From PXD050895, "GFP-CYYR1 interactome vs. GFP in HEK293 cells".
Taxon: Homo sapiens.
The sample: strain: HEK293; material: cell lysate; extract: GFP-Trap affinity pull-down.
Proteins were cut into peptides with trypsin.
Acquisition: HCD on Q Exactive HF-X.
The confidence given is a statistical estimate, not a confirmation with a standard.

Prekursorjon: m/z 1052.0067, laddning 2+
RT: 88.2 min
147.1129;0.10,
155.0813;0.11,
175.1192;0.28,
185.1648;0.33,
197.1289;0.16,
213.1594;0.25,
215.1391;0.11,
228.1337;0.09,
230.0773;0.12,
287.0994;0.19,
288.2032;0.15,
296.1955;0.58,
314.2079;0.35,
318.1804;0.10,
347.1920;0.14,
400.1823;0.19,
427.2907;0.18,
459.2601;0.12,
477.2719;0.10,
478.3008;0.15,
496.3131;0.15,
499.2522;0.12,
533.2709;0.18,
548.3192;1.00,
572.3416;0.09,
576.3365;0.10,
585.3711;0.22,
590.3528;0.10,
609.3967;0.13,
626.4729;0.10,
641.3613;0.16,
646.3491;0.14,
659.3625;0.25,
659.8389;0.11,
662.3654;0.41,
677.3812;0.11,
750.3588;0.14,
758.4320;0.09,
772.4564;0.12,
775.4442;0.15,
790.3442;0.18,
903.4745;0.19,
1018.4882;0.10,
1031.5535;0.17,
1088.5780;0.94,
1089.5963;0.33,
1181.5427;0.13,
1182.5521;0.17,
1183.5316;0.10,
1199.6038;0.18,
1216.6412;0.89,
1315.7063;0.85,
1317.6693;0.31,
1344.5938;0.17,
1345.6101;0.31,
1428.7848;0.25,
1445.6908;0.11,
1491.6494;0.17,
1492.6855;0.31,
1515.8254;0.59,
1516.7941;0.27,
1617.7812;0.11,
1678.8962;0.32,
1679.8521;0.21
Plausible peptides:
1) VINDGLFYYEQDLWAEK [very likely, 90%]
Mods: none
Calculated mass: 2101.9997 Da
Share of listed intensity explained: 13%
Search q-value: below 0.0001
From protein: La-related protein 1 (LARP1, Q6PKG0)
Residues: 678-694
Taxon: Homo sapiens
Order taken from the database: V1-I2, N3-G5, E10-D12, A15-E16
Fragment annotation: 147.11 [y1], 185.16 [a2], 213.16 [b2], 347.19 [y3], 499.25 [b5], 533.27 [y4], 646.35 [y5], 1018.49 [y8], 1181.54 [y9], 1182.55 [y9 iso1], 1344.59 [y10], 1491.65 [y11]